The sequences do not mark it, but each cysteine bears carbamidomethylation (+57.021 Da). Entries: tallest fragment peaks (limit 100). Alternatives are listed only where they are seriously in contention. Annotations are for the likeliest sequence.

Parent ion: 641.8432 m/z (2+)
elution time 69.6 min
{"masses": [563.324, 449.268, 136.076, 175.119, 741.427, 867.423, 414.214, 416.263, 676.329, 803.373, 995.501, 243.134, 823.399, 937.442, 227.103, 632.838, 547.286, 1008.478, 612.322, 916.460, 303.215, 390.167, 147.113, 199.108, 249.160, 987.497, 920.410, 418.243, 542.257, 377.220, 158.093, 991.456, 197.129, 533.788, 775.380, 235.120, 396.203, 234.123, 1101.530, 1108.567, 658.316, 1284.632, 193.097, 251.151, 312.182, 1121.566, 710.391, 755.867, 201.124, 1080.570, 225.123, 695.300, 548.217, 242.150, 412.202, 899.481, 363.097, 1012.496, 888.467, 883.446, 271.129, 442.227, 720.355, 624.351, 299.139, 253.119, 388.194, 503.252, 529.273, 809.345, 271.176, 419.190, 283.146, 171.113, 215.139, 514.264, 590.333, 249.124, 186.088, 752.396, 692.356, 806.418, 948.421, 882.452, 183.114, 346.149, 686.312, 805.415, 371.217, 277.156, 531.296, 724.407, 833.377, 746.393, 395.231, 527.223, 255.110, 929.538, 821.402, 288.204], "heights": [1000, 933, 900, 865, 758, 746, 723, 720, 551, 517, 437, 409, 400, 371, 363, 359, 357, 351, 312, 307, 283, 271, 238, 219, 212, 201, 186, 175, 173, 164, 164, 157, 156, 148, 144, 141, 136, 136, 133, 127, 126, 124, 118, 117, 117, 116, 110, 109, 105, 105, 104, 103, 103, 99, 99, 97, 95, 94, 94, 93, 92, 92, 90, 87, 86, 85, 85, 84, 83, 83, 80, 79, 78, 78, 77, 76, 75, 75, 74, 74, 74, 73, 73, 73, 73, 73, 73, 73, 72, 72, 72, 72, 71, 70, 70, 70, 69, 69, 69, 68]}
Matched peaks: 175.12 y1; 288.20 y2; 416.26 y3; 531.30 y4; 741.43 y6; 371.22 y6²⁺; 449.27 y7²⁺; 563.32 y9²⁺; 271.13 b2; 542.26 b4; 752.40 b6; 867.42 b7; 1108.57 b9; 158.09 y1-NH3; 271.18 y2-NH3; 514.26 y4-NH3; 724.41 y6-NH3; 253.12 b2-H2O; 243.13 a2; 1080.57 a9; 632.84 p-H2O²⁺
ID: [Acetyl]-DLDRPIDQIR (favoured)
Measured neutral mass: 1281.672 Da

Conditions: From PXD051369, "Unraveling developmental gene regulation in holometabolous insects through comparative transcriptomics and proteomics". The sample was taken from Bombyx mori. Recorded for this sample: material: whole animal; time: pupa, day 3 post-pupation; stage: pupa. The enzyme used for digestion was trypsin. Acquired on Orbitrap Exploris 480 with HCD.